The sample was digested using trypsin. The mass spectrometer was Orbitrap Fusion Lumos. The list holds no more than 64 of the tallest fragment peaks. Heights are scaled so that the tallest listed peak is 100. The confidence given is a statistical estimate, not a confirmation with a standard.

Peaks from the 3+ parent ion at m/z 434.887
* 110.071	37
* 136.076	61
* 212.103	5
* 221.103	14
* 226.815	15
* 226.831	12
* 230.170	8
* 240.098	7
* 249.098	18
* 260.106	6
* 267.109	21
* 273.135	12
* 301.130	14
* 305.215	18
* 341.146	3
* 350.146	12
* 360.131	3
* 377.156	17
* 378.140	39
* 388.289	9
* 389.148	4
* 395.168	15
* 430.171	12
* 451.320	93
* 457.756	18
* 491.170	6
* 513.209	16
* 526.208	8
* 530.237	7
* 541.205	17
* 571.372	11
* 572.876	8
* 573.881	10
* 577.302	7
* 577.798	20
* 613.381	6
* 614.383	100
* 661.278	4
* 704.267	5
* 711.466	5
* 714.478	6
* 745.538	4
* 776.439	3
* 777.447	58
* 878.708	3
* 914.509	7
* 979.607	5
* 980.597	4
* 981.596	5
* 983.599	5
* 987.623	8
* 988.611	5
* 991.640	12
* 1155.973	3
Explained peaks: 451.320 = y1 +K[TMTpro], 614.383 = y2 +Y, 777.447 = y3 +Y, 914.509 = y4 +H, 457.756 = y4++, 260.106 = b2 +MQ, 389.148 = b3 +E, 526.208 = b4 +H, 577.302 = y6-H2O++, 577.798 = y6-NH3++, 249.098 = EH-H2O internal, 267.109 = EH internal, 273.135 = HY-CO internal, 301.130 = HY internal, 377.156 = QEH-H2O internal, 395.168 = QEH internal, 430.171 = EHY internal, 110.071 = imm(H), 136.076 = imm(Y), 305.215 = intact tag
Top candidate: MQEHYYK[TMTpro]
Assignment confidence: 0.98
Modifications: a TMTpro tag on K7 | Intensity explained: 66% | Taxon: Bdellovibrio bacteriovorus | Order taken from the database: M1-Q2